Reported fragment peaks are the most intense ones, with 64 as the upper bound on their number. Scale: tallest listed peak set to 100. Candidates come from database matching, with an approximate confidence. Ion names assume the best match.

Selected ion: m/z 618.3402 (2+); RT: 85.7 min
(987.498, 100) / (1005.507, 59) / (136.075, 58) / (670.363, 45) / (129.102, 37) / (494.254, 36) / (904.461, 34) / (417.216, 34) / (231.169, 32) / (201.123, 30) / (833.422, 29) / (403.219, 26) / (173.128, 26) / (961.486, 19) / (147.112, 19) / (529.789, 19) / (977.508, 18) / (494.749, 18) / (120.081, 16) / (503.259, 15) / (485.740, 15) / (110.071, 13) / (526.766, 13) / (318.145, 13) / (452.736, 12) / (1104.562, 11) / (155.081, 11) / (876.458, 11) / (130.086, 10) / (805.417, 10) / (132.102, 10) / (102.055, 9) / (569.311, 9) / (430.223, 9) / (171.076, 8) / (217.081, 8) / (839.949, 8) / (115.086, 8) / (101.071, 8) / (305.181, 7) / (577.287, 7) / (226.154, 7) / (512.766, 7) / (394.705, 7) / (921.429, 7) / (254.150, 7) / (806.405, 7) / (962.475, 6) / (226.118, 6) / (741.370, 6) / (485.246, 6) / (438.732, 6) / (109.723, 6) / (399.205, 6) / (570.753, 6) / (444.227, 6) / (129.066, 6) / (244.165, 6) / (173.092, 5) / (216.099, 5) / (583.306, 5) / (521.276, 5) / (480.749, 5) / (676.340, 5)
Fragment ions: 987.50 b10-H2O; 1005.51 b10; 136.08 Imm-Y; 670.36 b7; 494.25 b10-H2O 2+; 904.46 b9; 417.22 b8 2+; 231.17 y2; 201.12 int TV; 833.42 b8; 173.13 int TV-CO; 977.51 a10; 494.75 b10-NH3 2+; 503.26 b10 2+; 452.74 b9 2+; 155.08 int AT-H2O; 132.10 y1; 806.41 y8-H2O; 444.23 b9-NH3 2+; 173.09 int AT; 216.10 int ASG
Candidate: LARASGNYATVI
Confidence: likely
Observed mass: 1234.666 Da

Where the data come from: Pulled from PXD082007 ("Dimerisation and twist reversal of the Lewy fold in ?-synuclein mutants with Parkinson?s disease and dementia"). Sample source (organism): Homo sapiens. Recorded for this sample: material: brain; extract: sarkosyl-insoluble fraction; method: label-free LC-MS/MS, Q Exactive Plus. Proteins were digested with trypsin. The fragments were produced by HCD.